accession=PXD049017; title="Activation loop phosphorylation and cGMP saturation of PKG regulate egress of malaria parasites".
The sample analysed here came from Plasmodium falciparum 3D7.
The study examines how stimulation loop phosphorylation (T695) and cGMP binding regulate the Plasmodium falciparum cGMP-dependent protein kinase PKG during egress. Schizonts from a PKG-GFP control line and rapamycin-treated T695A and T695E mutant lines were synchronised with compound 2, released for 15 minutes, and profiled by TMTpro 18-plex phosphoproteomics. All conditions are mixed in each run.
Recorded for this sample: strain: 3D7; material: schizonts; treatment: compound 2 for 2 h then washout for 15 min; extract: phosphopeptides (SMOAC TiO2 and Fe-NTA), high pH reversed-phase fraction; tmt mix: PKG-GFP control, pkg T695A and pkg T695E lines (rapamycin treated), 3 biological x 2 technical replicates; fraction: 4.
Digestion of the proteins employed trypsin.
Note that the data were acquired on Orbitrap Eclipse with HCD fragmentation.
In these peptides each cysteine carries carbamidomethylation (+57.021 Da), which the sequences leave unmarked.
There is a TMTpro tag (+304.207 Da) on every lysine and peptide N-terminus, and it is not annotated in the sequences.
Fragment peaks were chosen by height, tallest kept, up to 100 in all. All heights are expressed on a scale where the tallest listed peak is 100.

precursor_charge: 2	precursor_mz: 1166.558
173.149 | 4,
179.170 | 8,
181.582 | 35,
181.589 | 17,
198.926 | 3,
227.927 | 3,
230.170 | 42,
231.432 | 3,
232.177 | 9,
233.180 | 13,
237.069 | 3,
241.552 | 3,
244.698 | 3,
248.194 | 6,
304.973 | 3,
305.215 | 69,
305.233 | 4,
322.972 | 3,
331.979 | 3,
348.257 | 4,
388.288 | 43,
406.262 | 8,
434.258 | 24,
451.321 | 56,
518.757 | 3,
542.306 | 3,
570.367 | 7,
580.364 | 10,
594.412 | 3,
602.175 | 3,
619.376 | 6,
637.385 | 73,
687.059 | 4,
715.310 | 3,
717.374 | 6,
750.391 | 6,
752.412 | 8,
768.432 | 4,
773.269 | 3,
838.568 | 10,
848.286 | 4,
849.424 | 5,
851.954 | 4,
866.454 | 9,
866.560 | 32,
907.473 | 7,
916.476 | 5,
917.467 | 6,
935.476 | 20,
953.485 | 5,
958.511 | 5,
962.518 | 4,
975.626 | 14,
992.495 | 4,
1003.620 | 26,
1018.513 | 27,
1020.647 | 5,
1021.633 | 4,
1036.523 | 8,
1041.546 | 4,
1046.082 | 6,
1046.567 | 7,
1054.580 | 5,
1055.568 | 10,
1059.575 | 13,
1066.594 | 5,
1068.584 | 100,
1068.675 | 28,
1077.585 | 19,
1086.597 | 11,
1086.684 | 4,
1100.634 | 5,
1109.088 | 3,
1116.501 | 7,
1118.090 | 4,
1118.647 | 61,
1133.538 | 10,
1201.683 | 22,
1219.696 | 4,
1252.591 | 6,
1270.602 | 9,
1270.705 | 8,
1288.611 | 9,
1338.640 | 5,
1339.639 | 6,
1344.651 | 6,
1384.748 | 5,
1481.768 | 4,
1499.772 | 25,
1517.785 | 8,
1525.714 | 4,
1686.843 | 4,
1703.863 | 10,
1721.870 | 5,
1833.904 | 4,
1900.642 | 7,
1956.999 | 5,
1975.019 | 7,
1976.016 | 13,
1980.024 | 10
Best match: EKHDT[Phospho]S[Phospho]NDGEK
Confidence: high, 99%
Mods: phosphorylation on T5 and phosphorylation on S6 | Molecular formula: C73[13C]21H155N19[15N]6O38P2 | Calculated monoisotopic mass: 2331.0967 Da | Explained intensity: 39% | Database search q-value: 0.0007 | Source protein: WD repeat-containing protein, putative (PF3D7_1228800, Q8I5D0) | Location: 1591-1601 | Protein's organism: Plasmodium falciparum | Observed mass: 2331.101 Da | Stretches of unproven order: T5-S6
Annotated peaks: 305.215 is whole tag, 406.262 is a(1), 434.258 is b(1), 451.321 is y(1), 580.364 is y(2), 619.376 is y(3)-H2O, 637.385 is y(3), 752.412 is y(4), 838.568 is a(2), 849.424 is y(5)-NH3, 866.454 is y(5), 866.560 is b(2), 935.476 is y(6)-H3PO4, 975.626 is a(3), 1003.620 is b(3), 1100.634 is b(4)-H2O, 1116.501 is y(7)-H3PO4, 1118.647 is b(4), 1201.683 is b(5)-H3PO4